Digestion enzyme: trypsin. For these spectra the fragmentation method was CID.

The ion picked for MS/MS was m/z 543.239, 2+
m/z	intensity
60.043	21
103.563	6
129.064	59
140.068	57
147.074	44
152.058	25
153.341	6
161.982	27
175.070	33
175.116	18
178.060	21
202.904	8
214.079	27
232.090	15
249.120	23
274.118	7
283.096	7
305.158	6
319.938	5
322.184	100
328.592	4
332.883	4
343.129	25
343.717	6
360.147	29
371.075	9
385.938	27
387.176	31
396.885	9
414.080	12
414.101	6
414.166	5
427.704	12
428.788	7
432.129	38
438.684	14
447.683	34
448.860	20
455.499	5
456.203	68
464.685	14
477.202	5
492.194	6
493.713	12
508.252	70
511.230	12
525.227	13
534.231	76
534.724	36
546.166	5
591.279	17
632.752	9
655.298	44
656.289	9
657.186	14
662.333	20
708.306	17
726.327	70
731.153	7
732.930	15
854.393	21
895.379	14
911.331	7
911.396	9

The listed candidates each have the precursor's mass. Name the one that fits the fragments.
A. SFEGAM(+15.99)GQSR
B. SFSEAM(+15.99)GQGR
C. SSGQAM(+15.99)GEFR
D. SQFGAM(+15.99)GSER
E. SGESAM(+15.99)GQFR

It is C, SSGQAM(+15.99)GEFR. Matched b and y ions stand at 1 for A, 1 for B, 11 for C, 1 for D and 2 for E.

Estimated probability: 0.99
Peak assignments:
m/z 175.12: y1
m/z 322.18: y2
m/z 508.25: y4
m/z 655.30: y5
m/z 726.33: y6
m/z 854.39: y7
m/z 911.40: y8
m/z 456.20: y8^2
m/z 175.07: b2
m/z 232.09: b3
m/z 360.15: b4
m/z 305.16: y2-NH3
m/z 591.28: y5-CH4SO
m/z 708.31: y6-H2O
m/z 447.68: y8-NH3^2
m/z 214.08: b3-H2O
m/z 343.13: b4-NH3
m/z 414.17: b5-NH3
m/z 147.07: a2
m/z 534.23: p-H2O^2
m/z 534.72: p-NH3^2